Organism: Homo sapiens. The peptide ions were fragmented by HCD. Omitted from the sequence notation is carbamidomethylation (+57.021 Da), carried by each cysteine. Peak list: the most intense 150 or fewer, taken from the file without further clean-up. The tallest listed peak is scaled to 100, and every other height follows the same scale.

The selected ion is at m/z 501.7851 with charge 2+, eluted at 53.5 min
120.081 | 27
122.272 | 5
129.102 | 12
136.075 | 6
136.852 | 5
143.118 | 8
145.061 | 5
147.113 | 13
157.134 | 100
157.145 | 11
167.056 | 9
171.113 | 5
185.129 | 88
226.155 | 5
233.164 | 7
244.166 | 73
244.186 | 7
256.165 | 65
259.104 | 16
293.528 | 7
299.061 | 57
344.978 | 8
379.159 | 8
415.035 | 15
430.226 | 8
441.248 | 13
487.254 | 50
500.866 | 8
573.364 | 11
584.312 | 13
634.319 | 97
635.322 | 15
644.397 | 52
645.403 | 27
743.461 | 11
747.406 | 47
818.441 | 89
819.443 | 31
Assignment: ALALFGGEPK (confidence 99%)
PTMs: none; Elemental formula: C47H75N11O13; Precursor error: +1.1 ppm; Explained intensity: 70%; Bonds covered: 7 of 9; Protein's organism: Homo sapiens; Observed mass: 1001.556 Da; Stretches of unproven order: A1-L2, G7-E8
Marked peaks: 120.081 Imm-F, 129.102 y(1)-H2O, 147.113 y(1), 157.134 a(2), 185.129 b(2), 226.155 y(2)-H2O, 244.166 y(2), 256.165 b(3), 430.226 y(4), 487.254 y(5), 634.319 y(6), 635.322 y(6) isotope, 747.406 y(7), 818.441 y(8), 819.443 y(8) isotope